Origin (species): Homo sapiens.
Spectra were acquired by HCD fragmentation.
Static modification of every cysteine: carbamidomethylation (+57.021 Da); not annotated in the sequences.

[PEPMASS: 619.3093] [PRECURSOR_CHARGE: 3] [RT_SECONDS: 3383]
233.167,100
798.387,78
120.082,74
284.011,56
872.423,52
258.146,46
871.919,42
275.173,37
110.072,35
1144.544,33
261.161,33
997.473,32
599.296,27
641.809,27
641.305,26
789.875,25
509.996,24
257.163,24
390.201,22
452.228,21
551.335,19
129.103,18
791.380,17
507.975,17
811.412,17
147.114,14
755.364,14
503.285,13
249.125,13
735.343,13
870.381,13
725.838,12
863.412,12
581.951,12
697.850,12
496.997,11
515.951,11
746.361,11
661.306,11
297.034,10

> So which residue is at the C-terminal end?
That is lysine (K).

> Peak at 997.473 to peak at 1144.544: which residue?
Taking the difference yields 147.071, in agreement with phenylalanine (F), residue mass 147.068.

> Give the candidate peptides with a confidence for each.
IFSNLHFADNGHLDQK (99%)

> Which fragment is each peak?
147.11,y1 +K
275.17,y2 +Q
390.20,y3 +D
503.29,y4 +L
811.41,y7 +NGH
997.47,y9 +AD
1144.54,y10 +F
641.31,y11++ +H
697.85,y12++ +L
798.39,y14++ +SN
871.92,y15++ +F
261.16,b2 +IF
791.38,b14++
129.10,y1-H2O
257.16,y2-H2O
258.15,y2-NH3
746.36,y13-NH3++
789.88,y14-NH3++
863.41,y15-NH3++
233.17,a2
452.23,int. SNLH
110.07,immonium H
120.08,immonium F
641.81,y11++ M+1
872.42,y15++ M+1

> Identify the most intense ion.
Peak at m/z 233.167, assigned a2: the first 2 residues (IF), charge 1+, minus CO.

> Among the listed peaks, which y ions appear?
y1, y2, y3, y4, y7, y9, y10, y11, y12, y14 and y15.

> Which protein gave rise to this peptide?
PiggyBac transposable element-derived protein 1 (PGBD1, Q96JS3), residues 501 to 516.

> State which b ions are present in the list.
b2 and b14.